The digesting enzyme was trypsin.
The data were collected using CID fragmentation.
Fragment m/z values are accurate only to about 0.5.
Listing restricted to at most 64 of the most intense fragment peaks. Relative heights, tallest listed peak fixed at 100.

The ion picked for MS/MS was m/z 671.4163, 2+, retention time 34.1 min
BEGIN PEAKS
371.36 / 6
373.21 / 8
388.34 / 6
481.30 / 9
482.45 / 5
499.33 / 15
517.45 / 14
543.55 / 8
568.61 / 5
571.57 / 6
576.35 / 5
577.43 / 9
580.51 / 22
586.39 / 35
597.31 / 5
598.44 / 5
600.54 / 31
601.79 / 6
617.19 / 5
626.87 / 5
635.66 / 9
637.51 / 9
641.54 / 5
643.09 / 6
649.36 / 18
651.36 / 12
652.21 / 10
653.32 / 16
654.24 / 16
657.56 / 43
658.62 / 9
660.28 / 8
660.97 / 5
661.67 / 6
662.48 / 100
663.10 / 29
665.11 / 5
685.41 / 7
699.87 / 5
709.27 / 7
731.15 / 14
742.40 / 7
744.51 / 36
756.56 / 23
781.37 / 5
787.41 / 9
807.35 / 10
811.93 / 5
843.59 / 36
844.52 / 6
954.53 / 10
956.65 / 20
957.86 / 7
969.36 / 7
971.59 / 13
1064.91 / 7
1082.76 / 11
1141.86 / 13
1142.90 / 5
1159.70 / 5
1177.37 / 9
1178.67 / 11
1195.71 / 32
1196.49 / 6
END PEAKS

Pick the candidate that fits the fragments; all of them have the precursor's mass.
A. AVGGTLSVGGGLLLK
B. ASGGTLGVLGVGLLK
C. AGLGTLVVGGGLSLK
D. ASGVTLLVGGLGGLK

A, i.e. AVGGTLSVGGGLLLK. Ion matches (b and y): 15 for A, 9 for B, 4 for C and 4 for D.

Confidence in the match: fairly high
Matched peaks:
ion	m/z
precursor-H2O²⁺	662.48
y7	657.56
y9	843.59
b7	586.39
b14	1195.71
y6	600.54
y8	756.56
y10	956.65
b6	499.33
b13	1082.76
y7 iso1	658.62
b6-H2O	481.30
y13-H2O²⁺	577.43
y3	373.21
y5	543.55
b8	685.41
b9	742.40
y9 iso1	844.52